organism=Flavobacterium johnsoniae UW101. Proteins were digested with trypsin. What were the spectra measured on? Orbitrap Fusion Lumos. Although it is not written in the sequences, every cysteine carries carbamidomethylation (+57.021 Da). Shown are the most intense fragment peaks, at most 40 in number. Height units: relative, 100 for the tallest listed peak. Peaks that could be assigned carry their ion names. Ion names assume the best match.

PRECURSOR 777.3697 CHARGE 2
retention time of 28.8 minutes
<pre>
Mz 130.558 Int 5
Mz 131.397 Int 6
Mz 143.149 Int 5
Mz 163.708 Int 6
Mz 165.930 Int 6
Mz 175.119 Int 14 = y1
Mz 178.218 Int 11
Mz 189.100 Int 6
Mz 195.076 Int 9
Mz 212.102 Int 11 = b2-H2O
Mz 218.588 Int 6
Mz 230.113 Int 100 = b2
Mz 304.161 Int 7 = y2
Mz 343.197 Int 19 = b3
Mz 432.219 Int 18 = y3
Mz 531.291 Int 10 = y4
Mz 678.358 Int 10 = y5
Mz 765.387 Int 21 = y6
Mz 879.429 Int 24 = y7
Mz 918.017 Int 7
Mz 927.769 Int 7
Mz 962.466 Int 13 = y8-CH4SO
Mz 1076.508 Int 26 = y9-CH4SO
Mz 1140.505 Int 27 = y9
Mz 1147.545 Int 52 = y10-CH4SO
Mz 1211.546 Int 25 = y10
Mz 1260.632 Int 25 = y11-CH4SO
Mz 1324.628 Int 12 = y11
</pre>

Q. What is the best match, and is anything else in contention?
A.
1. TQIANM[Oxidation]NSFVQER (almost certain)

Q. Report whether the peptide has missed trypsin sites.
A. Zero.